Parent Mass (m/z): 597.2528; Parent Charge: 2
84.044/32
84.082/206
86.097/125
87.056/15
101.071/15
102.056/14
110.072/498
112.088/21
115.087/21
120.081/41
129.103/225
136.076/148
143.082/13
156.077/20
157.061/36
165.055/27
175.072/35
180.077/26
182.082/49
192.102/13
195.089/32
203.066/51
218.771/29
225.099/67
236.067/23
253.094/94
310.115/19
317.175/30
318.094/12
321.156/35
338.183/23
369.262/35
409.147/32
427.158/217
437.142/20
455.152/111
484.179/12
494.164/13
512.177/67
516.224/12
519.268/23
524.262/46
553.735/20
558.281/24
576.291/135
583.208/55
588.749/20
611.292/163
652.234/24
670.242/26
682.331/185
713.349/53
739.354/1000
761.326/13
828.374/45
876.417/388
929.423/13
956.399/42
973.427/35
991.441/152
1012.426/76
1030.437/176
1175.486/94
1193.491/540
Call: SDDHGASWRY
Confidence in the match: 99%
Other contenders: none in contention
Mods: none
Monoisotopic mass: 1192.4897 Da
Precursor mass error: +1.1 ppm
Explained intensity: 72%
Cleavages seen: 9 of 9
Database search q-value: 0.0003
From protein: Sialidase-1 (NEU1, Q99519)
Protein's organism: Homo sapiens
Precursor neutral mass: 1192.491 Da
Residues the ladder does not order: none
Identified fragments: y1+ at 182.082 | y2+ at 338.183 | y3+ at 524.262 | y4+ at 611.292 | y5+ at 682.331 | y6+ at 739.354 | y7+ at 876.417 | y8+ at 991.441 | y9++ at 553.735 | b2+ at 203.066 | b3+ at 318.094 | b4+ at 455.152 | b5+ at 512.177 | b6+ at 583.208 | b7+ at 670.242 | b9+ at 1012.426 | y2-NH3+ at 321.156 | y8-H2O+ at 973.427 | b4-H2O+ at 437.142 | b5-H2O+ at 494.164 | b7-H2O+ at 652.234 | a2+ at 175.072 | a4+ at 427.158 | a5+ at 484.179 | precursor+ at 1193.491 | HG internal at 195.089 | DH-CO internal at 225.099 | DH internal at 253.094 | DHG internal at 310.115 | imm. H at 110.072 | imm. R-NH3 at 112.088 | imm. Y at 136.076

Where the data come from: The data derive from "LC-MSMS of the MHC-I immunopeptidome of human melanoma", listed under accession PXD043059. This one is from Homo sapiens. Sample details: extract: MHC class I immunoprecipitated peptides. The peptides went into the measurement without being digested by a protease. Spectrometer: orbitrap.